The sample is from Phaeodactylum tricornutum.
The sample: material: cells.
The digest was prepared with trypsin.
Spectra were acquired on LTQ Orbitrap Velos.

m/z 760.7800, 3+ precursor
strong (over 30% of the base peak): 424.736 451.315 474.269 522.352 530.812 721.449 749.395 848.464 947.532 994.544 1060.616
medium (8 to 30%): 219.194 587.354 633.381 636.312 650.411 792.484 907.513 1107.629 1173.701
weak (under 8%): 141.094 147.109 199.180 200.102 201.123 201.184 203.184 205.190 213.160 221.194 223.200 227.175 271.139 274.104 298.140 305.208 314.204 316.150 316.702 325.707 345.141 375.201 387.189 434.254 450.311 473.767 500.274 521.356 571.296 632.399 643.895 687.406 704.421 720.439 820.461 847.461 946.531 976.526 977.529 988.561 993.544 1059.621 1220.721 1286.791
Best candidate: (+304.21)-ESDLVVLLISDAAQAK(+304.21)
Est. probability: 99%
PTMs: an iTRAQ 8-plex tag on the N-terminus and an iTRAQ 8-plex tag on K16; Molecular formula: C87[13C]14H174N24[15N]2O32; Calculated mass: 2279.3198 Da; Mass error: -0.7 ppm; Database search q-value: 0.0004; Observed mass: 2279.318 Da; Residues the ladder does not order: none
Matched peaks: {"947.53": "b6", "848.46": "b5", "1060.62": "b7", "522.35": "y2", "994.54": "y7", "451.32": "y1", "721.45": "y4", "749.40": "b4", "1173.70": "b8", "650.41": "y3", "587.35": "y14 3+", "907.51": "y6", "792.48": "y5", "1107.63": "y8", "633.38": "y3-NH3", "636.31": "b3", "227.18": "internal-LL", "199.18": "internal-LL-CO", "274.10": "internal-SDA", "1220.72": "y9", "632.40": "y3-H2O", "345.14": "internal-SDAA", "434.25": "b1", "213.16": "internal-LV", "387.19": "internal-ISDA", "1286.79": "b9", "201.12": "internal-IS", "316.15": "internal-SDL", "976.53": "y7-H2O", "314.20": "internal-LIS", "325.71": "y3 2+", "271.14": "internal-AAQ", "298.14": "internal-SDL-H2O", "704.42": "y4-NH3", "200.10": "internal-AQ"}